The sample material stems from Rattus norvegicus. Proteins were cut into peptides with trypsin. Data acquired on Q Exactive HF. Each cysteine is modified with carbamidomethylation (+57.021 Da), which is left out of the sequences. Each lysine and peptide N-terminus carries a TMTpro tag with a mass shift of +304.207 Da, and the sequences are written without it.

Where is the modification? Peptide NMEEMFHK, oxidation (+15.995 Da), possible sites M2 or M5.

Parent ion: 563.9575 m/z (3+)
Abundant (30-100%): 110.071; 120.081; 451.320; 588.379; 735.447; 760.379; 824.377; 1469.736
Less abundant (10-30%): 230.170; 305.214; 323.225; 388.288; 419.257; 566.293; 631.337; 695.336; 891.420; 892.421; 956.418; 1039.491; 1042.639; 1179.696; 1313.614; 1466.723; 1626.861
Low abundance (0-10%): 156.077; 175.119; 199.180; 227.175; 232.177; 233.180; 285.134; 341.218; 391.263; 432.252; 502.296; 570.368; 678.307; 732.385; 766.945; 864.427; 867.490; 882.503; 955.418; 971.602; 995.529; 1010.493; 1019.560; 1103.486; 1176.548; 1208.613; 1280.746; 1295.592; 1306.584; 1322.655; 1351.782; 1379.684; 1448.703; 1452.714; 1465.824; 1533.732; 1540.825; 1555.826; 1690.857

Placement on M2 fits b2 at 566.293, b3 at 695.336 and b4 at 824.377; placement on M5 does not. So it is M2: NM[+15.9949]EEMFHK.

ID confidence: very high
Interpreted peaks: 110.071 -> H immonium | 120.081 -> F immonium | 285.134 -> internal FH | 305.214 -> cleaved tag | 391.263 -> a1 | 419.257 -> b1 | 451.320 -> y1 | 502.296 -> b2-CH4SO | 566.293 -> b2 | 570.368 -> y2-H2O | 588.379 -> y2 | 631.337 -> b3-CH4SO | 678.307 -> b3-NH3 | 695.336 -> b3 | 735.447 -> y3 | 760.379 -> b4-CH4SO | 824.377 -> b4 | 891.420 -> b5-CH4SO | 955.418 -> b5 | 995.529 -> y5